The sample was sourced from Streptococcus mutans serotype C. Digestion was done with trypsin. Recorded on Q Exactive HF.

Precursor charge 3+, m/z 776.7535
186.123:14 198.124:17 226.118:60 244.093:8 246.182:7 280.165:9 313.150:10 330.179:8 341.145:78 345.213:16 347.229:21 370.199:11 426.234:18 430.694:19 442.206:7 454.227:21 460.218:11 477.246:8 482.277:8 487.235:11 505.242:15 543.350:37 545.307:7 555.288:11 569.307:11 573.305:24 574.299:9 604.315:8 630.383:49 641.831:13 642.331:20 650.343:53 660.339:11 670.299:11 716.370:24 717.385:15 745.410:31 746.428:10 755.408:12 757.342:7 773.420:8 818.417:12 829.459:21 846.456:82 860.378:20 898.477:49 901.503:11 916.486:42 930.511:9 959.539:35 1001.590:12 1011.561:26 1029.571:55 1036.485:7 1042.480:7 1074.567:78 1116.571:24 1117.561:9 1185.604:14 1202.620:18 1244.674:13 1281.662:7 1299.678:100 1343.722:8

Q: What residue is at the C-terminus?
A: Lysine (K)

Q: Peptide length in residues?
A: 23 residues.

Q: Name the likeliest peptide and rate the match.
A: AGKPGASFLSIPQDITDSPVTVK
Reliability: 99%

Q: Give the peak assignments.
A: y2 = 246.182, y3 = 347.229, y5 = 543.350, y6 = 630.383, y7 = 745.410, y8 = 846.456, y9 = 959.539, y10 = 1074.567, y11 = 1202.620, y12 = 1299.678, y12(2+) = 650.343, b6 = 482.277, b7 = 569.307, b8 = 716.370, b9 = 829.459, b10 = 916.486, b11 = 1029.571, y11-NH3 = 1185.604, y12-H2O = 1281.662, y12-NH3(2+) = 641.831, b10-H2O = 898.477, b11-H2O = 1011.561, int. GK = 186.123, int. PQ-CO = 198.124, int. PQ = 226.118, int. QD = 244.093, int. PGAS = 313.150, int. PQD = 341.145, int. SIPQ = 426.234, int. IPQD = 454.227, int. PGASF = 460.218, int. PGASFL = 573.305, int. PQDITD = 670.299, y12-NH3(2+) M+1 = 642.331

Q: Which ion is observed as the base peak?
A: m/z 1299.678 is identified as y12, representing the last 12 residues (PQDITDSPVTVK), charge 1+.

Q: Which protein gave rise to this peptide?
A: Acetolactate synthase AlsS (alsS, A0AAX1K318), residues 154 to 176.